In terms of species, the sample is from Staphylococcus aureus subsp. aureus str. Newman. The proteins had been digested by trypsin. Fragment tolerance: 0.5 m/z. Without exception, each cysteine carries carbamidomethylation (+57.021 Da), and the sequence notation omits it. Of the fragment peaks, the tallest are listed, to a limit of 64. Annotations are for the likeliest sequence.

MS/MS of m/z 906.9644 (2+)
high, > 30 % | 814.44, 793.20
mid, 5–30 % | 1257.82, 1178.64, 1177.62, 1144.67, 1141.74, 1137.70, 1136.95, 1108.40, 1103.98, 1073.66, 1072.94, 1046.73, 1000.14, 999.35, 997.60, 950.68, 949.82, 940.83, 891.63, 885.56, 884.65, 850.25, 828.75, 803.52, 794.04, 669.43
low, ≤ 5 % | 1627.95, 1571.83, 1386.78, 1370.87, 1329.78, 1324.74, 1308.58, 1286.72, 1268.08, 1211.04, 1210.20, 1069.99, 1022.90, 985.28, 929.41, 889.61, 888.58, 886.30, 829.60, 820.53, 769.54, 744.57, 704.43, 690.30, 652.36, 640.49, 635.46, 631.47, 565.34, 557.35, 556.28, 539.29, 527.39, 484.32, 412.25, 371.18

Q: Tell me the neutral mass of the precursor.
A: The m/z less the proton mass (1.00728), all multiplied by 2, is 1811.914 Da.

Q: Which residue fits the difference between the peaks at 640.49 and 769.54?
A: The separation is 129.05, consistent with glutamate (E) at residue mass 129.04.

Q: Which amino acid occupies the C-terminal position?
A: R = arginine.

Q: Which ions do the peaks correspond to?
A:
814.44 → y14^2+
1144.67 → y10
884.65 → y8
1257.82 → y11
997.60 → y9
885.56 → y8 isotope
669.43 → b6
850.25 → y15^2+
1571.83 → b14
769.54 → y7
1370.87 → y12
527.39 → y5
556.28 → b5
1627.95 → y14
652.36 → b6-NH3
640.49 → y6
1286.72 → b11
539.29 → b5-NH3
412.25 → y4

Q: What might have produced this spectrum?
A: NAPCIIFIDEIDAVGR[Label:13C(6)15N(4)]
How sure: 99%

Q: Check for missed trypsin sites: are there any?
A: No missed sites.

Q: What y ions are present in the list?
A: y4, y5, y6, y7, y8, y9, y10, y11, y12, y14 and y15.

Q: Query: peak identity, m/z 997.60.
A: Peak at m/z 997.60, assigned y9: the last 9 residues (IDEIDAVGR), charge 1+.